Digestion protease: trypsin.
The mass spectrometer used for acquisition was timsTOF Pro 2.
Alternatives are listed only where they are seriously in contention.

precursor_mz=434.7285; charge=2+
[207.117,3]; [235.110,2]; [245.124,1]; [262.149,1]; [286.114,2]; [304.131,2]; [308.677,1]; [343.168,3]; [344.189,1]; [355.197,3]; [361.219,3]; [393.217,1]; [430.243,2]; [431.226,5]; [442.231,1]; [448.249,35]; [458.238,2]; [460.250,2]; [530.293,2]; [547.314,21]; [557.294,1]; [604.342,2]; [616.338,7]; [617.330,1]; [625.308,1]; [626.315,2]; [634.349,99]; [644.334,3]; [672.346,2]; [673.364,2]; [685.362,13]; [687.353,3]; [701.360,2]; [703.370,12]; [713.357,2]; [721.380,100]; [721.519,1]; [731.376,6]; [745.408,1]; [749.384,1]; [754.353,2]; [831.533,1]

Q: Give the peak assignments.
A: y2+ +SR at 262.149; y3+ +V at 361.219; y4+ +S at 448.249; y5+ +V at 547.314; y6+ +S at 634.349; y7+ +S at 721.380; b2+ +FS at 235.110; y2-NH3+ at 245.124; y3-NH3+ at 344.189; y4-H2O+ at 430.243; y4-NH3+ at 431.226; y5-NH3+ at 530.293; y6-H2O+ at 616.338; y6-NH3+ at 617.330; y6-H2O++ at 308.677; y7-H2O+ at 703.370; b3-H2O+ at 304.131

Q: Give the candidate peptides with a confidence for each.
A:
#1 FSSVSVSR - secure, 99%

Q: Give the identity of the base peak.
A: The signal at m/z 721.380 corresponds to y7+, namely the last 7 residues (SSVSVSR), charge 1+.